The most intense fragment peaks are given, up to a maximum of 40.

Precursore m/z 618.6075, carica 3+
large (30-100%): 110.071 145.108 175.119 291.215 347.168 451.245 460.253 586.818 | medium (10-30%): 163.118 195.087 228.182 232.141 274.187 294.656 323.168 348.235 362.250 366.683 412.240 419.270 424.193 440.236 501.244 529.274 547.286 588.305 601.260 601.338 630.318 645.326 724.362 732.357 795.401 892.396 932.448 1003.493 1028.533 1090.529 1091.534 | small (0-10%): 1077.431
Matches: {"(itraq4)-SDLSTEDDDSGHC(cam)K(itraq4)": 0.99}
Modifications: an iTRAQ 4-plex tag on the N-terminus, carbamidomethylation on C13 and an iTRAQ 4-plex tag on K14
Monoisotopic mass: 1852.7989 Da
Mass error: +1.0 ppm
Share of listed intensity explained: 63%
Cleavages seen: 12 of 13
Observed mass: 1852.801 Da
Specificity: one end was not made by the enzyme
Fragment assignments:
  451.245 y2
  291.215 y1
  110.071 imm. H
  347.168 b2
  460.253 b3
  145.108 cleaved tag
  294.656 y3^2
  274.187 y1-NH3
  732.357 y5
  547.286 b4
  366.683 y5^2
  529.274 b4-H2O
  645.326 y4
  232.141 b1
  588.305 y3
  323.168 y4^2
  630.318 b5-H2O
  424.193 y6^2
  195.087 int(GH)
  892.396 b7
  1077.431 y8

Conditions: The origin of the sample is Mus musculus. Sample details: material: sperm; itraq mix: Cmtm4 knockout and wild type. Proteins were proteolysed with trypsin. Mass spectrometer: Q Exactive.